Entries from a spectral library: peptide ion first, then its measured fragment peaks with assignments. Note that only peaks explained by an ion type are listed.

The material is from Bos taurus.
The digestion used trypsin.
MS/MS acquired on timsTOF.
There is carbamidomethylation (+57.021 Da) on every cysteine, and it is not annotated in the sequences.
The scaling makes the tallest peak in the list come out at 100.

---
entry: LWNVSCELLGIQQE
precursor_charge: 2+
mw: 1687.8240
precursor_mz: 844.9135
productMz: [258.108, 259.093, 299.172, 386.165, 387.155, 404.175, 414.215, 513.279, 574.280, 687.361, 800.451, 889.381, 911.471, 1002.469, 1115.564, 1172.579]
ab: [48, 26, 26, 40, 40, 55, 20, 35, 38, 48, 26, 100, 30, 29, 16, 38]
ann: ["y2-H2O", "y2-NH3", "int. GIQ", "y3-H2O", "y3-NH3", "y3", "b3", "b4", "y5", "y6", "y7", "b7", "y8-H2O", "b8", "b9", "b10"]
Reliability: confident

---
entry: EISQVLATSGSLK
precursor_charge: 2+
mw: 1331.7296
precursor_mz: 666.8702
productMz: [215.140, 329.180, 404.246, 428.246, 430.226, 440.212, 458.221, 491.277, 539.276, 540.266, 557.293, 574.314, 592.327, 645.355, 663.364, 670.369, 758.445, 776.448, 875.515, 986.549, 1003.575, 1073.583, 1090.602]
ab: [6, 9, 2, 3, 3, 14, 6, 16, 14, 3, 8, 4, 30, 2, 70, 3, 4, 100, 52, 9, 8, 3, 40]
ann: ["a2", "int. ISQ", "y4", "int. ISQV", "a4", "b4-H2O", "b4", "y5", "b5-H2O", "b5-NH3", "b5", "y6-H2O", "y6", "y7-H2O", "y7", "b6", "y8-H2O", "y8", "y9", "y10-NH3", "y10", "y11-NH3", "y11"]
Reliability: confident

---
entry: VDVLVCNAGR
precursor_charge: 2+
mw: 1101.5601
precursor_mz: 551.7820
productMz: [286.173, 314.166, 346.113, 427.252, 577.245, 676.310, 789.394, 888.463, 1003.488]
ab: [4, 8, 6, 5, 100, 85, 35, 33, 30]
ann: ["a3", "b3", "int. CNA", "b4", "y5", "y6", "y7", "y8", "y9"]
Reliability: confident

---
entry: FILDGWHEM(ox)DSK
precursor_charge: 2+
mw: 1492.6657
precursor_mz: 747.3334
productMz: [233.165, 261.160, 466.176, 496.203, 560.715, 608.262, 625.247, 641.799, 673.809, 674.296, 698.311, 732.375, 762.305, 1005.404, 1120.425, 1233.517, 1234.521, 1493.668]
ab: [16, 15, 7, 8, 11, 5, 10, 5, 6, 9, 7, 6, 37, 12, 6, 32, 35, 100]
ann: ["a2", "b2", "y7-NH3++", "y4", "y9++", "y10-H2O++", "y5", "y11-CH4SO++", "y11++", "b11++", "y6-CH4SO", "b6", "y6", "y8", "y9", "y10", "y10 iso1", "precursor"]
Reliability: confident

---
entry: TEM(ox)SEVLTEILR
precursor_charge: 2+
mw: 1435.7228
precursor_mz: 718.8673
productMz: [231.097, 401.283, 465.155, 521.304, 530.320, 576.196, 594.200, 594.820, 603.820, 631.371, 744.459, 843.523, 972.570, 1059.601, 1206.642]
ab: [6, 6, 12, 9, 9, 31, 7, 8, 9, 52, 100, 57, 37, 29, 13]
ann: ["b2", "y3", "b4", "y9-H2O++", "y4", "b5-H2O", "b5", "y10-H2O++", "y10++", "y5", "y6", "y7", "y8", "y9", "y10"]
Reliability: confident